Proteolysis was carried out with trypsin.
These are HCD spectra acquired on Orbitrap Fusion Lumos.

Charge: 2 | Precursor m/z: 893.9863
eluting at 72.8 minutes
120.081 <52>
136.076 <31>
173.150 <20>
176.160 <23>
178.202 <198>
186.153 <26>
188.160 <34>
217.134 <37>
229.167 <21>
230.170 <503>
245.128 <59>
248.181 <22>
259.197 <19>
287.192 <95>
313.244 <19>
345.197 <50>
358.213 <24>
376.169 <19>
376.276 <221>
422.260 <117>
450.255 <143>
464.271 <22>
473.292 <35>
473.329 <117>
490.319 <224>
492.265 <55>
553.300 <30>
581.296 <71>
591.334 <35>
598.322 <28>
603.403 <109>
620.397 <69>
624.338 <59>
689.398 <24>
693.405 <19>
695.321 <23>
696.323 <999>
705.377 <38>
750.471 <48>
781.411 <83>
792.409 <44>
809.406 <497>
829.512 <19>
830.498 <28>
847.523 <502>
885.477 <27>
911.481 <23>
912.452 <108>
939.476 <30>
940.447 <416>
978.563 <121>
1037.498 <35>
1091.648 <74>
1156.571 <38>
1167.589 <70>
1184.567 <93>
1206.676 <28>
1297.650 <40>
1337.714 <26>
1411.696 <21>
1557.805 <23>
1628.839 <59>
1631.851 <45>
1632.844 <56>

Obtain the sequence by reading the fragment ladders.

Precursor (2+) at m/z 893.9863: neutral mass 1785.958 Da.

Starting from water plus a proton (19.018), the y series reads from the C-terminus:
y1 376.276: +357.258 = K(+229.16)
y2 490.319: +114.043 = N
y3 603.403: +113.084 = L/I
y4 750.471: +147.068 = F
y5 847.523: +97.052 = P
y6 978.563: +131.040 = M
y7 1091.648: +113.085 = L/I
y8 1206.676: +115.028 = D
y9 1337.714: +131.038 = M
Gap between the last y ion and the whole peptide (MH+): 449.25 = possibly G + Y, after taking off the terminal +229.16

b ladder, starting at 1.007 for a proton, read from the N-terminus:
b1 287.192: +286.185 = G with the terminal +229.16
b2 450.255: +163.063 = Y
b3 581.296: +131.041 = M
b4 696.323: +115.027 = D
b5 809.406: +113.083 = L/I
b6 940.447: +131.041 = M
b7 1037.498: +97.051 = P
b8 1184.567: +147.069 = F
b9 1297.650: +113.083 = L/I
b10 1411.696: +114.046 = N
From the end of the b ladder to the whole peptide (MH+, less water): 357.26 = K(+229.16)

(tmt)-GYMDLMPFINK(tmt) matches; calculated mass 1785.956 Da. The masses do not tell L from I, so that choice is not read from the ladders.

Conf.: 0.99
Assignments:
b4	696.323
tag ion	230.170
y5	847.523
b5	809.406
b6	940.447
y2	490.319
y1	376.276
b2	450.255
y6	978.563
a2	422.260
y3	603.403
a6	912.452
b1	287.192
b8	1184.567
a5	781.411
y7	1091.648
b3	581.296
internal PF	245.128
immonium F	120.081
y4	750.471
b9	1297.650
a8	1156.571
internal PF-CO	217.134
y2-NH3	473.292
b7	1037.498
immonium Y	136.076
a3	553.300
y8	1206.676
y5-NH3	830.498
precursor-NH3++	885.477
y9	1337.714
internal PFI	358.213
b10	1411.696
internal MPF	376.169
a1	259.197